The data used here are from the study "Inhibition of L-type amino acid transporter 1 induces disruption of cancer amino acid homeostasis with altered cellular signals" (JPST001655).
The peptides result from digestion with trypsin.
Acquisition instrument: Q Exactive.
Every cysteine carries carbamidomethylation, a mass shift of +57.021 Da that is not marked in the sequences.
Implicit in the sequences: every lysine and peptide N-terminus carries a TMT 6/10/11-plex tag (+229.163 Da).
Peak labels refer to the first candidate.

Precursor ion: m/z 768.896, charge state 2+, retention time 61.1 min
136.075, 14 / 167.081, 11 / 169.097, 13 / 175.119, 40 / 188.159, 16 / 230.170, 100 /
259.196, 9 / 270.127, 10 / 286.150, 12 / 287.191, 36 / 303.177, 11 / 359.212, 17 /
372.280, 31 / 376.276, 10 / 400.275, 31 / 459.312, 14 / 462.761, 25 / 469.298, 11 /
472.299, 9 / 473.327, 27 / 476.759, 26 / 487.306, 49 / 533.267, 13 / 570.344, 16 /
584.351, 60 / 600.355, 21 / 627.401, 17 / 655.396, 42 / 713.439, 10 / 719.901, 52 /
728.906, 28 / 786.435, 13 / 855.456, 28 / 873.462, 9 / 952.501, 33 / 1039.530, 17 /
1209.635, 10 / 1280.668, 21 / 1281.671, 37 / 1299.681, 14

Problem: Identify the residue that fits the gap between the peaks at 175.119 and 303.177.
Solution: A gap of 128.058 fits glutamine (Q), residue mass 128.059.

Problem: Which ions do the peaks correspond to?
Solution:
y1 +R	175.119
y2 +Q	303.177
b1 +G	287.191
b2 +L	400.275
b3 +S	487.306
b5 +PA	655.396
b6 +M	786.435
y2-NH3	286.150
y9-H3PO4++	476.759
y10-H3PO4	1039.530
b3-H2O	469.298
b7-H3PO4	855.456
b8-H3PO4	952.501
a1	259.196
a2	372.280
a3	459.312
a5	627.401
precursor-H3PO4++	719.901
PA internal	169.097
whole tag	230.170

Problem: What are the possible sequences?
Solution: GLSPAMS(+79.97)PALQR (confident)